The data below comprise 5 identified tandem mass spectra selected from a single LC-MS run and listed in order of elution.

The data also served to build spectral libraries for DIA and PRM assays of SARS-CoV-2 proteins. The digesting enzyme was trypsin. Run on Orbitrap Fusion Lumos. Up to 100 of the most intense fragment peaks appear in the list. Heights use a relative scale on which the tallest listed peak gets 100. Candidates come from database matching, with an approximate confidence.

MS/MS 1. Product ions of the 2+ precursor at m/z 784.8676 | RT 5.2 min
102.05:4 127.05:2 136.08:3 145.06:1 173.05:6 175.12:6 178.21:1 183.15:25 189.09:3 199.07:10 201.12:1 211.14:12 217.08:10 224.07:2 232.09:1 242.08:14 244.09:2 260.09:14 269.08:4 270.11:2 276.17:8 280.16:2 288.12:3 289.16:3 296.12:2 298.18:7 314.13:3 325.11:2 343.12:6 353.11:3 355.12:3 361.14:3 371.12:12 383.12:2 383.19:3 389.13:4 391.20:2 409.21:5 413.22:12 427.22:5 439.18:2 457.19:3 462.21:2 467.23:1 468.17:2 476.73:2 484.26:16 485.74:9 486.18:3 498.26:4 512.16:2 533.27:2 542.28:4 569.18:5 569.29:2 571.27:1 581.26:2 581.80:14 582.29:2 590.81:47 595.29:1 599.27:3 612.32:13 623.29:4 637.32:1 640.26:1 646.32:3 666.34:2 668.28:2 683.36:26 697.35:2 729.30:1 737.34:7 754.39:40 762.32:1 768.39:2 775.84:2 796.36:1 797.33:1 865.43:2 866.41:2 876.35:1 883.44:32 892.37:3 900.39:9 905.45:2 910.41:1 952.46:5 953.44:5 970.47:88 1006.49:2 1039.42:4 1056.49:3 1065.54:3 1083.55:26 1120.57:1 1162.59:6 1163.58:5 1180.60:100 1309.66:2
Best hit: GDSEPLSEAAQAHTR
Match confidence: confident
Close rivals: none
Molecular formula: C63H101N21O26; Cleavages seen: 13 of 14; Neutral mass: 1567.721 Da
Assigned peaks:
* 102.05 = imm(E)
* 145.06 = a2
* 173.05 = b2
* 175.12 = y1
* 183.15 = int. PL-CO
* 189.09 = int. SE-CO
* 199.07 = int. SE-H2O
* 201.12 = int. LS
* 211.14 = int. PL
* 217.08 = int. SE
* 232.09 = a3
* 242.08 = b3-H2O
* 260.09 = b3
* 270.11 = int. SEA-H2O
* 276.17 = y2
* 280.16 = int. PLS-H2O
* 288.12 = int. SEA
* 296.12 = int. SEP-H2O
* 298.18 = int. PLS
* 314.13 = int. SEP
* 361.14 = a4
* 371.12 = b4-H2O
* 389.13 = b4
* 413.22 = y3
* 427.22 = int. SEPL
* 467.23 = y4-NH3
* 468.17 = b5-H2O
* 476.73 = y9-H2O++
* 484.26 = y4
* 485.74 = y9++
* 486.18 = b5
* 498.26 = int. PLSEA
* 533.27 = y10-H2O++
* 542.28 = y10++
* 569.29 = int. PLSEAA
* 571.27 = a6
* 581.26 = b6-H2O
* 581.80 = y11-H2O++
* 582.29 = y11-NH3++
* 590.81 = y11++
* 595.29 = y5-NH3
* 599.27 = b6
* 612.32 = y5
* 646.32 = y12-H2O++
* 666.34 = y6-NH3
* 683.36 = y6
* 754.39 = y7
* 797.33 = b8-H2O
* 866.41 = y8-NH3
* 883.44 = y8
* 952.46 = y9-H2O
* 953.44 = y9-NH3
* 970.47 = y9
* 1065.54 = y10-H2O
* 1083.55 = y10
* 1162.59 = y11-H2O
* 1163.58 = y11-NH3
* 1180.60 = y11
* 1309.66 = y12

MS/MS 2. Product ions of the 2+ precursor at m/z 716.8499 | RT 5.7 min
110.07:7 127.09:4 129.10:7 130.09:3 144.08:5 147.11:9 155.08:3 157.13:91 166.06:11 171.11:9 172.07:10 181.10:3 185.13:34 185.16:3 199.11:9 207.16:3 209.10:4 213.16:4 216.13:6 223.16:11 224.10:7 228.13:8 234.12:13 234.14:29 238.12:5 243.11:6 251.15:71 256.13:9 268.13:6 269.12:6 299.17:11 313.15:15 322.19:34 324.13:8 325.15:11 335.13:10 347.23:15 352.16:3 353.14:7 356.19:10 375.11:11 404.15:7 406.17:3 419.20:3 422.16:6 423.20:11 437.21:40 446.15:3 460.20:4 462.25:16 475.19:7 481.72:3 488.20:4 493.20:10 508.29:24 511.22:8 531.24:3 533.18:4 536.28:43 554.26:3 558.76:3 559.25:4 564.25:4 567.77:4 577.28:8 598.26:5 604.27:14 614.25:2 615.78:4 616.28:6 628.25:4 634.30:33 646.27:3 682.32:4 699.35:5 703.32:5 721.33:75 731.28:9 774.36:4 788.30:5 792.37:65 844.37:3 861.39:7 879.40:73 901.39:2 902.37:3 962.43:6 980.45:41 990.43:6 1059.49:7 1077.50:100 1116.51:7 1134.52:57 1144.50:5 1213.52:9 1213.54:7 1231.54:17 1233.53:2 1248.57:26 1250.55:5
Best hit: AINGPTSASGDDISK
Match confidence: confident
Close rivals: none
Molecular formula: C58H97N17O25; Cleavages seen: 13 of 14; Neutral mass: 1431.685 Da
Assigned peaks:
* 127.09 = int. GP-CO
* 129.10 = y1-H2O
* 130.09 = y1-NH3
* 144.08 = int. NG-CO
* 147.11 = y1
* 155.08 = int. GP
* 157.13 = a2
* 171.11 = int. PT-CO
* 172.07 = int. NG
* 181.10 = int. PT-H2O
* 185.13 = b2
* 199.11 = int. PT
* 216.13 = y2-H2O
* 228.13 = int. IN
* 234.14 = y2
* 238.12 = int. GPT-H2O
* 256.13 = int. GPT
* 269.12 = int. NGP
* 299.17 = b3
* 347.23 = y3
* 352.16 = y7-H2O++
* 356.19 = b4
* 375.11 = int. SGDD
* 462.25 = y4
* 481.72 = y10-H2O++
* 536.28 = b6-H2O
* 558.76 = y12-H2O++
* 559.25 = y12-NH3++
* 567.77 = y12++
* 577.28 = y5
* 615.78 = y13-H2O++
* 616.28 = y13-NH3++
* 634.30 = y6
* 703.32 = y7-H2O
* 721.33 = y7
* 774.36 = y8-H2O
* 792.37 = y8
* 861.39 = y9-H2O
* 879.40 = y9
* 980.45 = y10
* 1059.49 = y11-H2O
* 1077.50 = y11
* 1116.51 = y12-H2O
* 1134.52 = y12
* 1231.54 = y13-NH3
* 1248.57 = y13

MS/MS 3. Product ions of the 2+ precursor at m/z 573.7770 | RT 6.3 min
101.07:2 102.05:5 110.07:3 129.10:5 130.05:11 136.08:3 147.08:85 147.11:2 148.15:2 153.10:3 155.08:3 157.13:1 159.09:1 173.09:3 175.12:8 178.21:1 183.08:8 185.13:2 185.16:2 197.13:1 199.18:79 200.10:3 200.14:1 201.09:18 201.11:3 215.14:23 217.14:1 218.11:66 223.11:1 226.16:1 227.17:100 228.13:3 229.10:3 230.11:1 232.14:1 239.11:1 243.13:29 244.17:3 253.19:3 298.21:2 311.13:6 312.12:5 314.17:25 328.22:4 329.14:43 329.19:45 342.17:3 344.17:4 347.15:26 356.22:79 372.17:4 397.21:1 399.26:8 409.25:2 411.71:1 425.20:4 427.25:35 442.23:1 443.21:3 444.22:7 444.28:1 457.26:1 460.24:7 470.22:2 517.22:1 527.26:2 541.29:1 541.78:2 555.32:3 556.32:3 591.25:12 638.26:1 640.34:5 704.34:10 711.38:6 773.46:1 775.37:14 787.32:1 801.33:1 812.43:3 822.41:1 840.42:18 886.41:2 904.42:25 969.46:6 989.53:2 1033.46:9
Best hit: IEEALM[Oxidation]DPGR
Match confidence: confident
Close rivals: none
Molecular formula: C47H79N13O18S; Cleavages seen: 9 of 9; Neutral mass: 1145.539 Da
Assigned peaks:
* 102.05 = imm(E)
* 175.12 = y1
* 215.14 = a2
* 232.14 = y2
* 243.13 = b2
* 314.17 = int. EAL
* 329.19 = y3
* 372.17 = b3
* 425.20 = b4-H2O
* 443.21 = b4
* 444.22 = y4
* 527.26 = y5-CH4SO
* 541.78 = prec-CH4SO++
* 591.25 = y5
* 640.34 = y6-CH4SO
* 704.34 = y6
* 775.37 = y7
* 840.42 = y8-CH4SO
* 886.41 = y8-H2O
* 904.42 = y8
* 969.46 = y9-CH4SO
* 1033.46 = y9

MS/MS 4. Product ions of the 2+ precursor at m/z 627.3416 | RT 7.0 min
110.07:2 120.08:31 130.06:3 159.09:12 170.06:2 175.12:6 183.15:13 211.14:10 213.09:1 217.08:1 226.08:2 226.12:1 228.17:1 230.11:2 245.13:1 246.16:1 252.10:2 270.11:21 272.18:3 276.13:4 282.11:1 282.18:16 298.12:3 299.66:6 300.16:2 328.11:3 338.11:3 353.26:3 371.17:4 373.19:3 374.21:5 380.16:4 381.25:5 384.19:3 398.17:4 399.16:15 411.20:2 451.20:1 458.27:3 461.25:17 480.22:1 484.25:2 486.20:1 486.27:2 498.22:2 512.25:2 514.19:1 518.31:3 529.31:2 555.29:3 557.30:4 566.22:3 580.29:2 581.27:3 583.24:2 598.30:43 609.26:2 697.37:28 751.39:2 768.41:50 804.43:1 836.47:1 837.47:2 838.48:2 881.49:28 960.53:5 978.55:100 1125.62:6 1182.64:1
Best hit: AGFPLAVHSGAAR
Match confidence: confident
Close rivals: none
Molecular formula: C56H88N18O15; Cleavages seen: 11 of 12; Neutral mass: 1252.669 Da
Assigned peaks:
* 110.07 = imm(H)
* 120.08 = imm(F)
* 175.12 = y1
* 183.15 = int. PL-CO
* 211.14 = int. PL
* 245.13 = int. FP
* 246.16 = y2
* 276.13 = b3
* 282.18 = int. PLA
* 299.66 = y6++
* 300.16 = y3-NH3
* 373.19 = b4
* 374.21 = y4
* 381.25 = int. PLAV
* 458.27 = a5
* 461.25 = y5
* 486.27 = b5
* 518.31 = int. PLAVH
* 529.31 = a6
* 557.30 = b6
* 580.29 = y6-H2O
* 581.27 = y6-NH3
* 598.30 = y6
* 697.37 = y7
* 751.39 = y8-NH3
* 768.41 = y8
* 881.49 = y9
* 960.53 = y10-H2O
* 978.55 = y10
* 1125.62 = y11
* 1182.64 = y12

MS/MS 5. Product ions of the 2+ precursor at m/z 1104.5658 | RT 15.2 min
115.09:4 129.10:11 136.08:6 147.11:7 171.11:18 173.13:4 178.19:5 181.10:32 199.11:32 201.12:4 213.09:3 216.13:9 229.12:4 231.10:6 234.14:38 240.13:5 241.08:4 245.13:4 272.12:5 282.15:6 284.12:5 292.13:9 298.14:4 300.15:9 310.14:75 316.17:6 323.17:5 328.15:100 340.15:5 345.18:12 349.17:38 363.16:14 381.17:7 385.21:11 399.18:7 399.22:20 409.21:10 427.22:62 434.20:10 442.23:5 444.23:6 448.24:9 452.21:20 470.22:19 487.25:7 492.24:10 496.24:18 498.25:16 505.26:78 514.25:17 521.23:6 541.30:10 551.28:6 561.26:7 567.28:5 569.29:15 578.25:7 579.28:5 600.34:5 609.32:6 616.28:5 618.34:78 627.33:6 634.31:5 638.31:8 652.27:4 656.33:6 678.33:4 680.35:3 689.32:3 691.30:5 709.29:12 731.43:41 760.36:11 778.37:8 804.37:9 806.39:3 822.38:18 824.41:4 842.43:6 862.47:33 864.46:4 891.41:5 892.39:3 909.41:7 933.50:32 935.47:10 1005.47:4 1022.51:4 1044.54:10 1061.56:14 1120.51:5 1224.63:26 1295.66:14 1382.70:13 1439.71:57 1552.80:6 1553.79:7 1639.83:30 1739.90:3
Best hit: AAPTEVSLGSAYQAMILGVDSK
Match confidence: confident
Close rivals: none
Molecular formula: C96H158N24O33S; Cleavages seen: 18 of 21; Neutral mass: 2207.117 Da
Assigned peaks:
* 115.09 = a2
* 129.10 = y1-H2O
* 136.08 = imm(Y)
* 147.11 = y1
* 171.11 = int. LG
* 173.13 = int. SL-CO
* 181.10 = int. PT-H2O
* 199.11 = int. PT
* 201.12 = int. SL
* 213.09 = int. TE-H2O
* 216.13 = y2-H2O
* 229.12 = int. EV
* 231.10 = int. TE
* 234.14 = y2
* 240.13 = b3
* 245.13 = int. MI
* 272.12 = int. GVD
* 292.13 = int. YQ
* 310.14 = int. PTE-H2O
* 316.17 = int. AMI
* 323.17 = b4-H2O
* 328.15 = int. PTE
* 345.18 = int. SLGS
* 349.17 = y3
* 363.16 = int. AYQ
* 385.21 = int. LGVD
* 427.22 = int. PTEV
* 442.23 = a5
* 448.24 = y4
* 452.21 = b5-H2O
* 470.22 = b5
* 487.25 = y5-H2O
* 505.26 = y5
* 514.25 = int. PTEVS
* 541.30 = a6
* 551.28 = b6-H2O
* 569.29 = b6
* 600.34 = y6-H2O
* 618.34 = y6
* 627.33 = int. PTEVSL
* 638.31 = b7-H2O
* 656.33 = b7
* 731.43 = y7
* 862.47 = y8
* 933.50 = y9
* 1044.54 = y10-NH3
* 1061.56 = y10
* 1224.63 = y11
* 1295.66 = y12
* 1382.70 = y13
* 1439.71 = y14
* 1552.80 = y15
* 1639.83 = y16